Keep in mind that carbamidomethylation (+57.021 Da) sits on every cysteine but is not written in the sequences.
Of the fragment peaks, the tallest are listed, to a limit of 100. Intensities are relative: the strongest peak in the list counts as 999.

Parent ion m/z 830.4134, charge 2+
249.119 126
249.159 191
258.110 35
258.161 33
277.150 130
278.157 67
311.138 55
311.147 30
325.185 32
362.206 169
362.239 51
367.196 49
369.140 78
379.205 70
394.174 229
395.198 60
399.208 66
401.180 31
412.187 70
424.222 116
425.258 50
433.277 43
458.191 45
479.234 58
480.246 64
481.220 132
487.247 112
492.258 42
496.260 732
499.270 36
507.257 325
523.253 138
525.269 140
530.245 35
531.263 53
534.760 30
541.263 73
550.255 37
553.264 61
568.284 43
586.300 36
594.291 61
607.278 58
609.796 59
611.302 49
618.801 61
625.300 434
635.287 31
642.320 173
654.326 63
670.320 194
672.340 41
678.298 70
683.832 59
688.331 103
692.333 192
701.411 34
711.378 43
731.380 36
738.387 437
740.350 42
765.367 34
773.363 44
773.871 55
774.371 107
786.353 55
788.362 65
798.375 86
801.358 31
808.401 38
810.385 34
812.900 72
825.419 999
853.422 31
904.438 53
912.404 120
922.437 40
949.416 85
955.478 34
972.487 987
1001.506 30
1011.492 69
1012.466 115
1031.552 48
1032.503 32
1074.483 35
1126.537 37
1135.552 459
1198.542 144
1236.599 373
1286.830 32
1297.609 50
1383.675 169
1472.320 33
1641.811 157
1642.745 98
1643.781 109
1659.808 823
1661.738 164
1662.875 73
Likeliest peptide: LYFTYFSLEPSHR [0.99]
Modified residues: none | Monoisotopic mass: 1658.8093 Da | Error: +1.8 ppm | Matched intensity: 62% | Backbone bonds with an ion: 10 of 12 | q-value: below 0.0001 | Precursor neutral mass: 1658.812 Da | Residues whose order the peaks leave open: S11-R13
Peaks accounted for:
825.419  y7+
972.487  y8+
1659.808  precursor+
496.260  y4+
1135.552  y9+
738.387  y6+
625.300  y5+
1236.599  y10+
507.257  b4-H2O+
394.174  int(YFT-H2O)
670.320  b5-H2O+
692.333  y11++
249.159  a2+
1383.675  y11+
525.269  b4+
277.150  b2+
424.222  b3+
688.331  b5+
412.187  int(YFT)
399.208  y3+
618.801  y10++
609.796  y10-H2O++
479.234  y4-NH3+
311.138  int(YF)
773.871  y12++
568.284  y9++
922.437  b7+
808.401  y7-NH3+

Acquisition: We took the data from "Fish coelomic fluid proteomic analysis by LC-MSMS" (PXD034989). The enzyme used for digestion was trypsin. Measured on timsTOF Pro.